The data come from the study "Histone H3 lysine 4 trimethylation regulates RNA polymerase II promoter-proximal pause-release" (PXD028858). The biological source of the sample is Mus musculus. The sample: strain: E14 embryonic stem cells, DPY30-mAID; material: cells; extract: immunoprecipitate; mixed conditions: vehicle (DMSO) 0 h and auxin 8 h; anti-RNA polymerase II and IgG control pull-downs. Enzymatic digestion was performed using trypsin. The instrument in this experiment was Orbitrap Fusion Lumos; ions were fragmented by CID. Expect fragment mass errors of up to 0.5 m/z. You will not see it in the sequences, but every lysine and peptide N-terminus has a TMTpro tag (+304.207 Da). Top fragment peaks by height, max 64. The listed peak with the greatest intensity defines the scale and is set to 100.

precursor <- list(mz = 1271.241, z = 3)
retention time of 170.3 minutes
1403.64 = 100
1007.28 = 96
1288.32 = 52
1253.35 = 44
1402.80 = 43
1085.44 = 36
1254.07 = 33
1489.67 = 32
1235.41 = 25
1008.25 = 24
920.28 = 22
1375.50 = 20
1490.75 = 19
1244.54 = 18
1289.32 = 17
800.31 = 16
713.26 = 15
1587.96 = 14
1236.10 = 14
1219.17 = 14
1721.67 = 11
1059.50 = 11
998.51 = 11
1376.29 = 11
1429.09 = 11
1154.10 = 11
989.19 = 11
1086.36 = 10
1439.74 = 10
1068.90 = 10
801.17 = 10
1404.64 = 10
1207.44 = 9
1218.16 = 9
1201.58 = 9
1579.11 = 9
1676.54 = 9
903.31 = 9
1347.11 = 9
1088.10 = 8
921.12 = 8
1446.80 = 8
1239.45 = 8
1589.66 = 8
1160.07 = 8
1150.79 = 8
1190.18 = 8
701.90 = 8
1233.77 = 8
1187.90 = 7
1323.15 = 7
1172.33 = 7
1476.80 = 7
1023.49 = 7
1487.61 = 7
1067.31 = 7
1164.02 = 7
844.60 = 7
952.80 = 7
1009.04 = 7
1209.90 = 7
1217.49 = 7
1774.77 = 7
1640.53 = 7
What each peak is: 920.28 (y8); 1007.28 (y9 +S); 1288.32 (y12 +PAI); 1375.50 (y13 +S); 1589.66 (y15 +LT); 1676.54 (y16 +S); 713.26 (b4); 800.31 (b5 +S); 998.51 (b7 +PT); 1085.44 (b8 +S); 1239.45 (b10 +PG); 701.90 (b11 2+ +Y); 1489.67 (b12 +S); 1774.77 (b15 +PTS); 1068.90 (b18 2+ +PTY); 1219.17 (b21 2+ +SLT); 1347.11 (b24 2+ +SPA); 1403.64 (b25 2+ +I); 1446.80 (b26 2+ +S); 903.31 (y8-NH3); 989.19 (y9-H2O); 1059.50 (b18-H2O 2+); 1253.35 (b22-H2O 2+); 801.17 (b5 iso1); 921.12 (y8 iso1); 1008.25 (y9 iso1); 1086.36 (b8 iso1); 1289.32 (y12 iso1); 1490.75 (b12 iso1)
Peptide call: GSTYSPTSPGYSPTSPTYSLTSPAISPDDSDEEN (90%)
Formula: C157[13C]7H244N36[15N]2O66
Intensity explained: 62%
Bonds covered: 15 of 33
Source protein: DNA-directed RNA polymerase II subunit RPB1 (Polr2a, P08775)
Location: 1937-1970
Taxon: Mus musculus
Observed mass: 3810.701 Da
Order not shown by the fragments: G1-Y4, P6-T7, P9-G10, P13-S15, P16-Y18, L20-T21, P23-A24, P27-N34